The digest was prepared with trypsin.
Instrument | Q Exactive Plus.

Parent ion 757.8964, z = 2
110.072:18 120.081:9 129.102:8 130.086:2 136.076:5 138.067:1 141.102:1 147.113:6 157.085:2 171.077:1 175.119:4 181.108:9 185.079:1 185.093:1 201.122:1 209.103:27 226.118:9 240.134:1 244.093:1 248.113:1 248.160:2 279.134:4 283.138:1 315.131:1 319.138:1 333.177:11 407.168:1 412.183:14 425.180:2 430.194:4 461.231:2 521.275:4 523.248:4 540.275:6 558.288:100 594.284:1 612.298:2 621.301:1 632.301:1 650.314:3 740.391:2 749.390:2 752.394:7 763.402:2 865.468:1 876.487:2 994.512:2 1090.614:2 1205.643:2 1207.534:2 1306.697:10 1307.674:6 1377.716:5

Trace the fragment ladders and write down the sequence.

Precursor m/z 757.8964 at 2+ works out to 1513.778 Da neutral mass.

y ions in order from the C-terminus, measured from water plus a proton (19.018):
y1 147.113: +128.095 = K
y2 248.160: +101.047 = T
y4 521.275: +273.115 = a mass that would fit C(+57.02) + L/I, or S + W
y5 650.314: +129.039 = E
y6 763.402: +113.088 = L/I
y7 876.487: +113.085 = L/I
y9 1090.614: +214.127 = a mass that would fit L/I + T
y10 1205.643: +115.029 = D
y11 1306.697: +101.054 = T
y12 1377.716: +71.019 = A
What remains between the final y ion and the whole peptide (MH+)? 137.07 = H

Start at 1.007 (a proton) and follow the b series from the N-terminus:
b2 209.103: +208.096 = a mass that would fit A + H
b4 425.180: +216.077 = a mass that would fit D + T, or E + S
b ion 752.394: +327.214 = a gap (residues unknown)
b ion 865.468: +113.074 = L/I
b ion 994.512: +129.044 = E

The steps fix HATD[214.127]LLE[273.115]TK, where a mass stands for residues that they leave open. L is written for L/I.

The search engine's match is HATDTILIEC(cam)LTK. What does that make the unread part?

TI weighs 214.132, for the gap of 214.127.
C(cam)L weighs 273.115, for the gap of 273.115.
The whole peptide comes to 1513.781 Da, against 1513.778 measured.

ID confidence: high, 99%
Marked peaks:
209.103	b2
110.072	immonium H
1306.697	y11
181.108	a2
129.102	y1-H2O
752.394	b7
147.113	y1
1377.716	y12
521.275	y4
650.314	y5
425.180	b4
130.086	y1-NH3
876.487	y7
749.390	precursor-NH3++
248.160	y2
994.512	b9
1090.614	y9
1205.643	y10
763.402	y6
621.301	b6-H2O
865.468	b8
407.168	b4-H2O
632.301	y5-H2O